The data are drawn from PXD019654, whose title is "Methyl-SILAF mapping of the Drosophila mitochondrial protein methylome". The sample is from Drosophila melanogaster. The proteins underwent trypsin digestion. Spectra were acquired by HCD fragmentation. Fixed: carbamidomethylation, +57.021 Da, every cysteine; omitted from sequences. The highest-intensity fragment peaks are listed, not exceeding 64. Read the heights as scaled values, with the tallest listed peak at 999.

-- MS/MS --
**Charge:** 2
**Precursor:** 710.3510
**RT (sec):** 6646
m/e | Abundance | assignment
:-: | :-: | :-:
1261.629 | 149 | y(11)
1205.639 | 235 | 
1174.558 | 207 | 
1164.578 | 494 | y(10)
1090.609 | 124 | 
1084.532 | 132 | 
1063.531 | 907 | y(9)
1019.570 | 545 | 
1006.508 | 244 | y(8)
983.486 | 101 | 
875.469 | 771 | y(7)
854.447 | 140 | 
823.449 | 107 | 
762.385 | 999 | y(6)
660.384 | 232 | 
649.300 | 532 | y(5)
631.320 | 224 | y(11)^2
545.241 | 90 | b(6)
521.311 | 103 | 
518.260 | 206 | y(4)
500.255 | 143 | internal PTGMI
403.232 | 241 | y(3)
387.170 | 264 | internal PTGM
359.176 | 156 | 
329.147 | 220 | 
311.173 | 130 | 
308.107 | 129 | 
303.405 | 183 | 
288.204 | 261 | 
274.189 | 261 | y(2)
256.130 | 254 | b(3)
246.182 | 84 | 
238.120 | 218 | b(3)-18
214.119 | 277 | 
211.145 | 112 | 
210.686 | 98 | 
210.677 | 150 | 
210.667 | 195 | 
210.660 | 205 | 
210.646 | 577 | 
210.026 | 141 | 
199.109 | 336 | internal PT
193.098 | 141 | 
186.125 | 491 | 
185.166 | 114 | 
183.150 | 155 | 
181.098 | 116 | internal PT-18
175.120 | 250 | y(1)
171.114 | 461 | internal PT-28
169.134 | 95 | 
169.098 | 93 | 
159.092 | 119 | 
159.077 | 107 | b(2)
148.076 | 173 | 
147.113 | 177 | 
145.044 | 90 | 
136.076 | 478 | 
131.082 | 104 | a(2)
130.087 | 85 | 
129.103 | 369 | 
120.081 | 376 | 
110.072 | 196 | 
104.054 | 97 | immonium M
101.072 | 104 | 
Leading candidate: ASPTGMILMDEVR (90%)
Mods: none; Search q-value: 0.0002; Source protein: glutaryl-CoA dehydrogenase (ETF) (152078_at, Q9VMC6); Species: Drosophila melanogaster; Stretches of unproven order: A1-S2